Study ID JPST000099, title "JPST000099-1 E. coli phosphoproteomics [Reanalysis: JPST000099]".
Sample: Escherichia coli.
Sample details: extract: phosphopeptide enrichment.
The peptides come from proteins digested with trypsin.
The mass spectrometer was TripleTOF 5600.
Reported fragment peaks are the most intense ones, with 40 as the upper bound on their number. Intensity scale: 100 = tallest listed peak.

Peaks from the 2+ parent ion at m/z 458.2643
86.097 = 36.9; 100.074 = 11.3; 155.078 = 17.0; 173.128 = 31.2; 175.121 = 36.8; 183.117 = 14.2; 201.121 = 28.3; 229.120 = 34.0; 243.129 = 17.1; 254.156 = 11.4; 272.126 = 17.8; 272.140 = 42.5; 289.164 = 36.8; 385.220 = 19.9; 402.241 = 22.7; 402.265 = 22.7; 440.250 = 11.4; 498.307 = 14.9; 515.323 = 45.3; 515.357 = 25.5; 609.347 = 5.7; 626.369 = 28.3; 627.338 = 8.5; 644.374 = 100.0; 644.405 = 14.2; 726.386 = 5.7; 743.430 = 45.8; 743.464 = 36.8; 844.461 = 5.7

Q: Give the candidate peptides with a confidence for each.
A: ATVELLNR 99%

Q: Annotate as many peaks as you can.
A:
- y1, 175.121
- y2, 289.164
- y3, 402.241
- y4, 515.323
- y5, 644.374
- y6, 743.430
- y2-NH3, 272.140
- y3-NH3, 385.220
- y4-NH3, 498.307
- y5-H2O, 626.369
- y5-NH3, 627.338
- int(TV-CO), 173.128
- int(TV), 201.121
- immonium L/I, 86.097

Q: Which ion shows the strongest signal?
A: m/z 644.374 is labelled y5, which refers to the last 5 residues (ELLNR), charge 1+.